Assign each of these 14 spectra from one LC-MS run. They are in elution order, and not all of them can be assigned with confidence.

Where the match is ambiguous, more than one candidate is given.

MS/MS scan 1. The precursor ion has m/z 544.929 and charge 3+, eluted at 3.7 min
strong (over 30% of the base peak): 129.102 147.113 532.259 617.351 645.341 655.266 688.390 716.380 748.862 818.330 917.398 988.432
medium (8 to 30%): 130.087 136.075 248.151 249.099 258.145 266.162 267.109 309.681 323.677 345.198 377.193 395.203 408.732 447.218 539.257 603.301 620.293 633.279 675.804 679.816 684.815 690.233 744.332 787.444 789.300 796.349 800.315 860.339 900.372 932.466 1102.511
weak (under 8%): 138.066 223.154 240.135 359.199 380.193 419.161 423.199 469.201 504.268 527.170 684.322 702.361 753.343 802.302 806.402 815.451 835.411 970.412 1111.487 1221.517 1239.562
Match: HKEHIAVYGEGNEK with a sodium ion in place of a proton (+21.982 Da); the site is not settled - 0.90
Neutral mass: 1631.765 Da
Peaks accounted for:
y1-H2O: 129.102
y1-NH3: 130.087
Imm-Y: 136.075
y1: 147.113
b2-H2O: 248.151
int EH-H2O: 249.099
y2-H2O: 258.145
b2: 266.162
int EH: 267.109
b3-H2O: 377.193
int EHI: 380.193
b3: 395.203
y4: 447.218
a4: 504.268
b4: 532.259
prec-NH3+++: 539.257
a5: 617.351
b5: 645.341
y6: 655.266
y12-NH3++: 675.804
y12++: 684.322
a6: 688.390
b6: 716.380
y7-H2O: 800.315
b7: 815.451
y7: 818.330
y8-NH3: 900.372
y8: 917.398
y9-H2O: 970.412
y9: 988.432

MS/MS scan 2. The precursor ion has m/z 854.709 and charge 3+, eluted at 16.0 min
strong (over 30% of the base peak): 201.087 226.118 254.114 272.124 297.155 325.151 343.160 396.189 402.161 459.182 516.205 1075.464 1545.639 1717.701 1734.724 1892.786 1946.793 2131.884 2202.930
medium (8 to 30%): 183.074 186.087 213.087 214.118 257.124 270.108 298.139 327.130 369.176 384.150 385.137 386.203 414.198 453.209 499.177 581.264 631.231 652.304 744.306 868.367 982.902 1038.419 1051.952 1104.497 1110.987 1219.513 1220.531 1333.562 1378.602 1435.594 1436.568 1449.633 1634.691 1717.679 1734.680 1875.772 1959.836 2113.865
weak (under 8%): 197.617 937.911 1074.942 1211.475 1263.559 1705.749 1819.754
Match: EAAAAGQAGTPTTSHSHQDIN[Deamidated]GGPDGN - 0.98
Bond coverage: 12 of 26; Neutral mass: 2561.105 Da; Order not shown by the fragments: E1-A2, G6-A8, G9-T10, P11-T13, S14-D19, P24-N27
Peaks accounted for:
b2-H2O: 183.074
int GQ: 186.087
b2: 201.087
int PD: 213.087
int AAA: 214.118
b3-H2O: 254.114
int AGQ: 257.124
int GPD: 270.108
b3: 272.124
b4-H2O: 325.151
int N[Deamidated]GGP: 327.130
b4: 343.160
y4-H2O: 384.150
y4-NH3: 385.137
a5: 386.203
b5-H2O: 396.189
y4: 402.161
b5: 414.198
b6-H2O: 453.209
y5: 459.182
y6-NH3: 499.177
y6: 516.205
b7-H2O: 581.264
y7: 631.231
b8-H2O: 652.304
y8: 744.306
y14: 1435.594
y17-NH3: 1717.701
y17: 1734.724
y19-NH3: 1875.772
y19: 1892.786
y20-NH3: 1946.793
y22-NH3: 2131.884
y23-NH3: 2202.930

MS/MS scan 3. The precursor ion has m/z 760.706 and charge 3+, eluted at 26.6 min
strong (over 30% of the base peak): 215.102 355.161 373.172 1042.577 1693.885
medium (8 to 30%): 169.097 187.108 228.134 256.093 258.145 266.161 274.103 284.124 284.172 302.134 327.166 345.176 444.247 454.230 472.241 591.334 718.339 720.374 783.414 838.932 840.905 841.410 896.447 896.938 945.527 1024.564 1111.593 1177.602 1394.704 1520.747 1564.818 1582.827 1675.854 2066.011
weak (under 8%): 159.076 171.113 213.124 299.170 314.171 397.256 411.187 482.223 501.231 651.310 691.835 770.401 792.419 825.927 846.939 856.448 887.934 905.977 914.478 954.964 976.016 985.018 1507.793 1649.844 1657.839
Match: VDSAVQGLEATS[Phospho]PPKEGHIHK - 0.98
Bond coverage: 12 of 20; Neutral mass: 2279.096 Da; Order not shown by the fragments: V1-D2, G7-L8, E9-S12, P14-K15, G17-H18, H20-K21
Peaks accounted for:
int SA: 159.076
int AV: 171.113
a2: 187.108
b2: 215.102
int VQ: 228.134
int DSA-H2O: 256.093
int KE: 258.145
y2-H2O: 266.161
int DSA: 274.103
b3-H2O: 284.124
y2: 284.172
int AVQ: 299.170
b3: 302.134
int LEA: 314.171
a4: 345.176
b4-H2O: 355.161
b4: 373.172
y3: 397.256
a5: 444.247
b5-H2O: 454.230
b5: 472.241
y5: 591.334
y6: 720.374
b8: 770.401
y15++: 840.905
y8: 945.527
y9-H2O: 1024.564
y9: 1042.577
y10-H3PO4: 1111.593
y15-H3PO4: 1582.827
y19: 2066.011

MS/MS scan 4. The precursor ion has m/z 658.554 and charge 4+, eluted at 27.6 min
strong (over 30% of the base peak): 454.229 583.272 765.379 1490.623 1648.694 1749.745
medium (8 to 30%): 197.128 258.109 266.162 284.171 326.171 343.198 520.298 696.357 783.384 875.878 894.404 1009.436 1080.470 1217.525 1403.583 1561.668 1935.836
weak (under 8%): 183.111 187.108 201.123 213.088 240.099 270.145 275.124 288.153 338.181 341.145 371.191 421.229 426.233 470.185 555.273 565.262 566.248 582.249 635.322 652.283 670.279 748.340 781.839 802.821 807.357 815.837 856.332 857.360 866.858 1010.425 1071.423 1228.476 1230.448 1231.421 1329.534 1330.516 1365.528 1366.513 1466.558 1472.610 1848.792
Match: [Delta:H(2)C(2)]-LGEQELSVTSASGEHADSGDDVHHK - 0.90
Bond coverage: 19 of 24; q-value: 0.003; Neutral mass: 2630.187 Da; Order not shown by the fragments: L1-G2, G13-E14, S18-D20, H24-K25
Peaks accounted for:
int LS-H2O: 183.111
int SV: 187.108
b2: 197.128
int LS: 201.123
int EQ-H2O: 240.099
int EQ: 258.109
y2-H2O: 266.162
int SVT-H2O: 270.145
int HH: 275.124
y2: 284.171
int SVT: 288.153
b3: 326.171
int QEL: 371.191
y3: 421.229
a4: 426.233
b4: 454.229
y4: 520.298
a5: 555.273
b5-H2O: 565.262
b5-NH3: 566.248
b5: 583.272
y5: 635.322
b6: 696.357
b7-H2O: 765.379
b7: 783.384
y16-H2O++: 815.837
y17-NH3++: 866.858
y8: 894.404
y9: 1009.436
y10: 1080.470
y11: 1217.525
y12-NH3: 1329.534
y13: 1403.583
y14-H2O: 1472.610
y14: 1490.623
y15: 1561.668
y16: 1648.694
y17: 1749.745
y18: 1848.792
y19: 1935.836

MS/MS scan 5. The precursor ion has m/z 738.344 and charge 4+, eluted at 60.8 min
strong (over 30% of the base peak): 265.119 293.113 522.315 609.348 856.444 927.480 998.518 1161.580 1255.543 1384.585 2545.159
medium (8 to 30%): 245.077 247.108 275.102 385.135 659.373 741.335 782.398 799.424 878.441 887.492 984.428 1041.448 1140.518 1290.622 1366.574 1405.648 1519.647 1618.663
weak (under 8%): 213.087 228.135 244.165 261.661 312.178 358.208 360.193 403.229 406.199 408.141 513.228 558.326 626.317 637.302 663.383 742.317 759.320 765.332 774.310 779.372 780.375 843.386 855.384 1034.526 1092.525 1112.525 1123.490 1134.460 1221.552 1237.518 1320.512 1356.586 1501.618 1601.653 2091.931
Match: EYIPDGDKLDNEGVDEYAAGW[Trp->Kynurenin]SPLHR - 0.40; alternatively anything else - 0.60
Neutral mass: 2949.347 Da
Peaks accounted for:
int PD: 213.087
int DE: 245.077
y4++: 261.661
a2: 265.119
b2-H2O: 275.102
b2: 293.113
y2: 312.178
int PDGD: 385.135
b3: 406.199
int DEY: 408.141
int PDGDK: 513.228
y4: 522.315
y5: 609.348
int PDGDKL: 626.317
y11-NH3++: 637.302
y6-NH3: 782.398
y6: 799.424
y7: 856.444
y8: 927.480
y9: 998.518
y10: 1161.580
y11: 1290.622
y12: 1405.648
y23: 2545.159

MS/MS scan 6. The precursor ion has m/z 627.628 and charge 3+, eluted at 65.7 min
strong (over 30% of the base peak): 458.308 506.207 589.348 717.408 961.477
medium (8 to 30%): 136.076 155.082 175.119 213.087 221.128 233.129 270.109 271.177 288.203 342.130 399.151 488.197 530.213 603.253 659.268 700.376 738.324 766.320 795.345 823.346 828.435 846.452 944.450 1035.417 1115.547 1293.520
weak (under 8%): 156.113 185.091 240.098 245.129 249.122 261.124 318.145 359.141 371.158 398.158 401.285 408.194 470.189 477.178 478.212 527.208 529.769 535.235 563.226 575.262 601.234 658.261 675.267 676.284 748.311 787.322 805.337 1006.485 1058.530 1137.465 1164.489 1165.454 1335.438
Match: C[Pyro-carbamidomethyl]SKFPYGPDEQMGIIR - 0.70; alternatively anything else - 0.30
Neutral mass: 1879.862 Da
Peaks accounted for:
Imm-Y: 136.076
int GP: 155.082
y1: 175.119
int PD-CO: 185.091
int PD: 213.087
int PY-CO: 233.129
int FP: 245.129
int PY: 261.124
int GPD: 270.109
y2-NH3: 271.177
y2: 288.203
int PYG: 318.145
int PDE: 342.130
b3: 359.141
int GPDE: 399.151
y3: 401.285
int FPY: 408.194
y4: 458.308
int PDEQ: 470.189
a4: 478.212
b4-H2O: 488.197
b4: 506.207
y9++: 529.769
a5: 575.262
y5: 589.348
b5: 603.253
int PYGPDE: 659.268
y6-NH3: 700.376
y6: 717.408
a6: 738.324
b6-H2O: 748.311
b6: 766.320
a7: 795.345
b7-H2O: 805.337
b7: 823.346
y7-H2O: 828.435
y7: 846.452
y8-NH3: 944.450
y8: 961.477
b9: 1035.417
y9: 1058.530
y10: 1115.547

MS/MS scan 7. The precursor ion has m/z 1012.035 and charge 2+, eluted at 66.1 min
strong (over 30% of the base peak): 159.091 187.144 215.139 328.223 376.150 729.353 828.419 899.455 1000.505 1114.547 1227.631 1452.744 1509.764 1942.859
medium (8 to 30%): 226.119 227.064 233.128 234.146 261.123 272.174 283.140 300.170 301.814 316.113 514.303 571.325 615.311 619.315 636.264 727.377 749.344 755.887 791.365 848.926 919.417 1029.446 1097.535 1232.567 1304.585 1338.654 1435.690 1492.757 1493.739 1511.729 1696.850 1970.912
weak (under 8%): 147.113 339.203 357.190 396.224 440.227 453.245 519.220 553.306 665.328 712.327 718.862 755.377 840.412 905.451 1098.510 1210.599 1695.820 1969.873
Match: TILWGPQLNTAVNN[Ammonia-loss]GQVSK - 0.55; alternatively TILWGPQLNTAVNNGQ[Ammonia-loss]VSK - 0.10; alternatively TILWGPQLNTAVN[Ammonia-loss]NGQVSK - 0.05; alternatively anything else - 0.30
Neutral mass: 2022.055 Da
Peaks accounted for for the leading candidate:
y1: 147.113
Imm-W: 159.091
a2: 187.144
b2: 215.139
int PQ: 226.119
y2: 234.146
int LW-CO: 272.174
int GPQ: 283.140
int LW: 300.170
b3: 328.223
int PQL: 339.203
int LWG: 357.190
int GPQL: 396.224
int PQLN: 453.245
b4: 514.303
b5: 571.325
y6: 615.311
y7-NH3: 712.327
y7: 729.353
y8: 828.419
y9: 899.455
y10: 1000.505
y11: 1114.547
y12-NH3: 1210.599
y12: 1227.631
y13-NH3: 1338.654
y14: 1452.744
y15: 1509.764

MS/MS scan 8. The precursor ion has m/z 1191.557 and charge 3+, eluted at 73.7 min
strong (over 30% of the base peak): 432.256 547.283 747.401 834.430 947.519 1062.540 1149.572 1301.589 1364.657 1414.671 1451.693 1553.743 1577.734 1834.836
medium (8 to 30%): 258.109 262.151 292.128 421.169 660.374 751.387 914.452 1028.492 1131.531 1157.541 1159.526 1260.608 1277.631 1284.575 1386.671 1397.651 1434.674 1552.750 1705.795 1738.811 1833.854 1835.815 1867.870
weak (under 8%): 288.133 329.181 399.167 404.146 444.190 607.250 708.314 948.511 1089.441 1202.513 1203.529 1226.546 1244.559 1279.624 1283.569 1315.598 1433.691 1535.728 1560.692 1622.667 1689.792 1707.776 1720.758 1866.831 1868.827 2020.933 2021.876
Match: VIAW[Oxidation]QHYNESGIYQEWTSSQSDISSIDGLSR - 0.65; alternatively VIAWQH[Oxidation]YNESGIYQEWTSSQSDISSIDGLSR - 0.05; alternatively anything else - 0.30
Neutral mass: 3571.649 Da
Peaks accounted for for the leading candidate:
int QE: 258.109
y2: 262.151
int WT: 288.133
int YQ: 292.128
int YQE: 421.169
y4: 432.256
int QEW: 444.190
y5: 547.283
int YQEW: 607.250
y7: 747.401
b6: 751.387
y8: 834.430
b7: 914.452
y9: 947.519
b8: 1028.492
y10: 1062.540
y11: 1149.572
b9: 1157.541
b10-H2O: 1226.546
b10: 1244.559
y12-NH3: 1260.608
y12: 1277.631
b11-H2O: 1283.569
b11: 1301.589
y13: 1364.657
a12: 1386.671
b12-NH3: 1397.651
b12: 1414.671
y14-H2O: 1433.691
y14-NH3: 1434.674
y14: 1451.693
y15-NH3: 1535.728
y15: 1552.750
y15 M+1: 1553.743
b13: 1577.734
b14: 1705.795
y16: 1738.811
b15: 1834.836
y17: 1867.870
b16: 2020.933

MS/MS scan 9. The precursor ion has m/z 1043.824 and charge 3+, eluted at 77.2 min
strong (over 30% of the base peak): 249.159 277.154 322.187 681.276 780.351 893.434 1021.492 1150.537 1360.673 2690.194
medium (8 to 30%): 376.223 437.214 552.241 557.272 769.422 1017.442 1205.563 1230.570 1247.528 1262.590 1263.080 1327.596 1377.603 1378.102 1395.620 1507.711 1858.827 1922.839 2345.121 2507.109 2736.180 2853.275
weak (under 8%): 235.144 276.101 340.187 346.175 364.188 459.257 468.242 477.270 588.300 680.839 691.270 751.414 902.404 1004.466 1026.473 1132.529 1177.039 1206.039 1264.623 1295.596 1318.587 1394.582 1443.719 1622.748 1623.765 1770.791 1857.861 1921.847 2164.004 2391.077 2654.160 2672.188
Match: IYVTENGTSLKGEN[Deamidated]DM[Oxidation]PLEQIVEDDFR - 0.65; alternatively IYVTEN[Deamidated]GTSLKGENDM[Oxidation]PLEQIVEDDFR - 0.10; alternatively anything else - 0.25
Neutral mass: 3128.450 Da
Peaks accounted for for the leading candidate:
a2: 249.159
b2: 277.154
y2: 322.187
int PLE: 340.187
int YVT-H2O: 346.175
int YVT: 364.188
b3: 376.223
y3: 437.214
b4-H2O: 459.257
int PLEQ: 468.242
b4: 477.270
y4: 552.241
b5-H2O: 588.300
y11++: 680.839
y5: 681.276
y6: 780.351
y7: 893.434
y8-NH3: 1004.466
y8: 1021.492
y9-H2O: 1132.529
y9: 1150.537
y20++: 1177.039
y21++: 1205.563
y23-NH3++: 1318.587
y11: 1360.673
b15: 1622.748
b15 M+1: 1623.765
y22-NH3: 2507.109

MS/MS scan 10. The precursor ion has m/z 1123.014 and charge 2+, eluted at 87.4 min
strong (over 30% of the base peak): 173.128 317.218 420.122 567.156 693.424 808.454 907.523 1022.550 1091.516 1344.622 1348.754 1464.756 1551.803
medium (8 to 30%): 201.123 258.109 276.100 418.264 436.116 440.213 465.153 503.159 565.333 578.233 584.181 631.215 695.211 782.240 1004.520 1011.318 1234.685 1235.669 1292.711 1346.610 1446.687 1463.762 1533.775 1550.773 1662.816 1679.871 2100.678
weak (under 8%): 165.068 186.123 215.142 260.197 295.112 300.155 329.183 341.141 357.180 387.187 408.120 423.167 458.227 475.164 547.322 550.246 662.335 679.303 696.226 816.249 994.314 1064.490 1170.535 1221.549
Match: C[Pyro-carbamidomethyl]EFM[Oxidation]QSDGGLVDVDKFTGLK - 0.70; alternatively anything else - 0.30
Neutral mass: 2244.013 Da
Peaks accounted for:
y2: 260.197
int M[Oxidation]Q: 276.100
int FM[Oxidation]: 295.112
y3: 317.218
y4: 418.264
b3: 420.122
int FM[Oxidation]Q: 423.167
b4-CH4SO: 503.159
y5-H2O: 547.322
y5: 565.333
b4: 567.156
b5-CH4SO: 631.215
y6: 693.424
b5: 695.211
b6: 782.240
y7: 808.454
y8: 907.523
b9: 1011.318
y9: 1022.550
y13: 1348.754
y14: 1463.762
y15-NH3: 1533.775

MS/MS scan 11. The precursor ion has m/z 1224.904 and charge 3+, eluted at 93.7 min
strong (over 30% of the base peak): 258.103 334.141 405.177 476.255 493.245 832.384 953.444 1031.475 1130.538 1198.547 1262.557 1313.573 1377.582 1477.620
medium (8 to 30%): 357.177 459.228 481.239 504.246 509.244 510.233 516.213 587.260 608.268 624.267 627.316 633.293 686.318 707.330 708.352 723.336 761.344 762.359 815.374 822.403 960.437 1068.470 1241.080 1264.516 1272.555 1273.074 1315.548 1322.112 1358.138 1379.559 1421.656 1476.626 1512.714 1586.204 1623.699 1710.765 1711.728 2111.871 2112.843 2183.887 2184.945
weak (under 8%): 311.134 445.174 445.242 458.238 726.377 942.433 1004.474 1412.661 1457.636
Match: FGEAVEQAQAVVFLASDEASFVN[Deamidated]GHDMVVDGGM[Oxidation]TK - 0.98
Bond coverage: 21 of 34; Neutral mass: 3671.690 Da; Order not shown by the fragments: F1-E3, V12-L14, A15-A19, G24-H25, G31-K35
Peaks accounted for:
b3: 334.141
int VEQ: 357.177
b4: 405.177
y5-CH4SO: 445.242
a5: 476.255
b5: 504.246
y5: 509.244
y6: 624.267
b6: 633.293
y7: 723.336
b7: 761.344
y8: 822.403
b8: 832.384
b9-H2O: 942.433
y9: 953.444
b9: 960.437
y10-CH4SO: 1004.474
b10: 1031.475
y10: 1068.470
b11: 1130.538
y12-CH4SO: 1198.547
y12: 1262.557
y13-CH4SO: 1313.573
y13: 1377.582
y27-NH3++: 1412.661
y14: 1476.626
y14 M+1: 1477.620
y15: 1623.699
y16: 1710.765
y21: 2183.887

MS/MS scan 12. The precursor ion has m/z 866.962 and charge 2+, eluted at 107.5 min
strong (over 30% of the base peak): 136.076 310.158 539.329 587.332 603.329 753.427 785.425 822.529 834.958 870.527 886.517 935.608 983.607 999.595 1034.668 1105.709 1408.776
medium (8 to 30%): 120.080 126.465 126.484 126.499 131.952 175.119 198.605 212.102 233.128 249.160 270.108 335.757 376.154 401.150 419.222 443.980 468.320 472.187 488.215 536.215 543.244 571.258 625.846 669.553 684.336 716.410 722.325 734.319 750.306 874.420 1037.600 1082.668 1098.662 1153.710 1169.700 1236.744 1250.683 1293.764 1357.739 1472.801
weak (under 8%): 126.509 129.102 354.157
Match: YPN[Deamidated]GMAVLGLLPLAM[Oxidation]R - 0.95
Bond coverage: 10 of 15; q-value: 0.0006; Neutral mass: 1731.909 Da; Order not shown by the fragments: G4-M5, G9-L10, P12-M15
Peaks accounted for:
Imm-Y: 136.076
y1: 175.119
a2: 233.128
int PN[Deamidated]G: 270.108
b3: 376.154
int PN[Deamidated]GM: 401.150
int PN[Deamidated]GMA: 472.187
y5-CH4SO: 539.329
int PN[Deamidated]GMAV: 571.258
y5: 603.329
y6: 716.410
b7: 734.319
y15-CH4SO++: 753.427
y15++: 785.425
prec-CH4SO++: 834.958
y8: 886.517
y9-CH4SO: 935.608
y9: 999.595
y10-CH4SO: 1034.668
y10: 1098.662
y11-CH4SO: 1105.709
y11: 1169.700
y12-CH4SO: 1236.744
y13-CH4SO: 1293.764
y14: 1472.801

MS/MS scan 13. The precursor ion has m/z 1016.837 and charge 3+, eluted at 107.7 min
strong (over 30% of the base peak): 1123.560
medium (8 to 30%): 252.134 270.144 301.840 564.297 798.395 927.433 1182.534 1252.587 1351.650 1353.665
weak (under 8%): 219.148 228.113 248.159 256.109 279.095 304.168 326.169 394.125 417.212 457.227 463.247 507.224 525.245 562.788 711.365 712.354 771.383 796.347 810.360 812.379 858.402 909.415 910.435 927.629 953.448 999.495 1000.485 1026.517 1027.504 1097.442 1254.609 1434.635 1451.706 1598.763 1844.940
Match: VGFVDYDIW[Oxidation]APATFVVEPVESFTSQTK - 0.70; alternatively anything else - 0.30
Neutral mass: 3047.489 Da
Peaks accounted for:
y2: 248.159
int PAT-H2O: 252.134
int PAT: 270.144
int DY: 279.095
b3: 304.168
int VEP: 326.169
int DYD: 394.125
int PATF: 417.212
y4: 463.247
y5: 564.297
y6: 711.365
b7: 796.347
y7: 798.395
y8-H2O: 909.415
y8: 927.433
y9: 1026.517
y10: 1123.560
b10: 1182.534
y11: 1252.587
y12: 1351.650
b13: 1451.706
b14: 1598.763

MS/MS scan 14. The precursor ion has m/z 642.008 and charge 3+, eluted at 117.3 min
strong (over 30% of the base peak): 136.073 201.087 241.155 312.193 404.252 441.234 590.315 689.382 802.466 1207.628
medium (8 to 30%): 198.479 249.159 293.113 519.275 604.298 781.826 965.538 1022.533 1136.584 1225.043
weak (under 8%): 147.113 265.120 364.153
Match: [Formyl]-VLAEYLANGYLVADSGLK - 0.90
Bond coverage: 13 of 17; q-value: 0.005; Neutral mass: 1923.002 Da; Order not shown by the fragments: V1-L2, N8-G9, S15-L17
Peaks accounted for:
Imm-Y: 136.073
y1: 147.113
int AE: 201.087
b2: 241.155
int EY-CO: 265.120
int EY: 293.113
b3: 312.193
y4: 404.252
b4: 441.234
y5: 519.275
y6: 590.315
b5: 604.298
y7: 689.382
y8: 802.466
y9: 965.538
y11: 1136.584
y12: 1207.628

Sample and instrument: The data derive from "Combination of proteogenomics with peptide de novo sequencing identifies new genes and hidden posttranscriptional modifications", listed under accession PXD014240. Species: Sordaria macrospora. The digestion used trypsin.